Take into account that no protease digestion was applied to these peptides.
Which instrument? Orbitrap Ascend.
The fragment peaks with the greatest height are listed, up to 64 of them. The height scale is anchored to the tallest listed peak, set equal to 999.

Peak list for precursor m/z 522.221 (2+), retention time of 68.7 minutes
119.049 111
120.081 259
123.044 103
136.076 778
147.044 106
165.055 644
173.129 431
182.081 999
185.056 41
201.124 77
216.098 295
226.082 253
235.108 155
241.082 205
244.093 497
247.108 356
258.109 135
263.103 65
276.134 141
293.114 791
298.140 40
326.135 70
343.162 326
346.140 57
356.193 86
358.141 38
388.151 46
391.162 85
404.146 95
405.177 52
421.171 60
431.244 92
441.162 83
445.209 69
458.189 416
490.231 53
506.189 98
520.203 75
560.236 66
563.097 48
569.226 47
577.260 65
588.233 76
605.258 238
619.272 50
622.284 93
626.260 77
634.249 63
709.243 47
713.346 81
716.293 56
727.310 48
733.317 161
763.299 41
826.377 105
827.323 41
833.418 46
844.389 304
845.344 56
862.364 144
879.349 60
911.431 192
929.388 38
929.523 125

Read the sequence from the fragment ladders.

Precursor: m/z 522.221; charge: 2+; neutral mass: 1042.427 Da.

b series from the N-terminal end, starting value H+ (1.007):
b2 244.093: +243.086 = a gap consistent with D + Q, or E + N, or G + W
b3 343.162: +99.069 = V
b4 458.189: +115.027 = D
b5 605.258: +147.069 = F
b6 733.317: +128.059 = Q
b7 862.364: +129.047 = E
Remainder from the last b ion to MH+ minus water: 163.06 = Y

Reading, N- to C-terminus: [243.086]VDFQEY (unresolved stretches are given as masses).

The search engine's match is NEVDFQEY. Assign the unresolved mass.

243.086 Da is NE, whose residues add up to 243.086.
Calculated mass 1042.424 Da; observed 1042.427 Da.

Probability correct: 0.99
Annotation:
  182.081 y1
  293.114 y2-H2O
  136.076 imm. Y
  244.093 b2
  458.189 b4
  343.162 b3
  216.098 a2
  120.081 imm. F
  226.082 b2-H2O
  605.258 b5
  733.317 b6
  235.108 int DF-CO
  862.364 b7
  276.134 int FQ
  258.109 int QE
  391.162 int DFQ
  441.162 b4-NH3
  588.233 b5-NH3
  520.203 int DFQE
  326.135 b3-NH3
  577.260 a5
  263.103 int DF
  421.171 y3-H2O
  716.293 b6-NH3
  490.231 int VDFQ
  405.177 int FQE
  569.226 y4-NH3
  929.388 y7